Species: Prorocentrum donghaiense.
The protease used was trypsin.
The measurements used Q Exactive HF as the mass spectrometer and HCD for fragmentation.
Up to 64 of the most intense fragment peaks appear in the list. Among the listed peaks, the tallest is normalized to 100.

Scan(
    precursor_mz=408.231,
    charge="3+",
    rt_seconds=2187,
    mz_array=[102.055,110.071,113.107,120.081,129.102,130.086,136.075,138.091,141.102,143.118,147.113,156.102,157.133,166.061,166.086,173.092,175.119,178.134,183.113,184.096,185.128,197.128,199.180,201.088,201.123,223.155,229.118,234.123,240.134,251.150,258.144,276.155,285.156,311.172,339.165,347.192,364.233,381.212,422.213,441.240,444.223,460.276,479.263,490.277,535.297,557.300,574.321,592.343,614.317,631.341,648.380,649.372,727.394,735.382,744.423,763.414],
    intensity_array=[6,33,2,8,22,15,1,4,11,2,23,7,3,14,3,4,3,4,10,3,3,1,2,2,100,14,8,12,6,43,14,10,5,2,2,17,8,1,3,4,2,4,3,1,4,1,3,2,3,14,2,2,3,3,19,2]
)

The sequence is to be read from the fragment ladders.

Neutral mass 1221.671 Da (precursor m/z 408.231, 3+).

y ladder, read from the C-terminal end, beginning with water plus a proton (19.018):
y1 147.113: +128.095 = K
y2 276.155: +129.042 = E
y3 347.192: +71.037 = A
y4 460.276: +113.084 = L/I
y5 574.321: +114.045 = N
y6 631.341: +57.020 = G
y7 744.423: +113.082 = L/I
Gap from the last y ion to MH+: 478.26 = residues left unassigned

b ladder (N-terminus first), start = proton (1.007):
b2 229.118: +228.111 = a gap, perhaps D + L/I, or E + V, or M + P
b4 479.263: +250.145 = a gap, perhaps H + L/I
b5 592.343: +113.080 = L/I
b6 649.372: +57.029 = G
b7 763.414: +114.042 = N

Combined: <228.111><250.145>LGNLAEK. These steps give only the mass of each gap. Leu and Ile weigh the same, so both are written L.

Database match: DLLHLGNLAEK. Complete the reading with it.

Gap 228.111 -> DL (228.111)
Gap 250.145 -> LH (250.143)
Calculated mass 1221.672 Da; observed 1221.671 Da.

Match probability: 99%
Matched peaks: 102.06 (E immonium), 110.07 (H immonium), 129.10 (y1-H2O), 130.09 (y1-NH3), 147.11 (y1), 157.13 (int LA-CO), 173.09 (int AE-CO), 185.13 (int LA), 201.09 (int AE), 201.12 (a2), 223.16 (int LH-CO), 229.12 (b2), 240.13 (b4++), 251.15 (int LH), 258.14 (y2-H2O), 276.16 (y2), 285.16 (int LGN), 347.19 (y3), 364.23 (int LLH), 422.21 (int HLGN), 460.28 (y4), 479.26 (b4), 574.32 (y5), 592.34 (b5), 614.32 (y6-NH3), 631.34 (y6), 649.37 (b6), 727.39 (y7-NH3), 744.42 (y7), 763.41 (b7)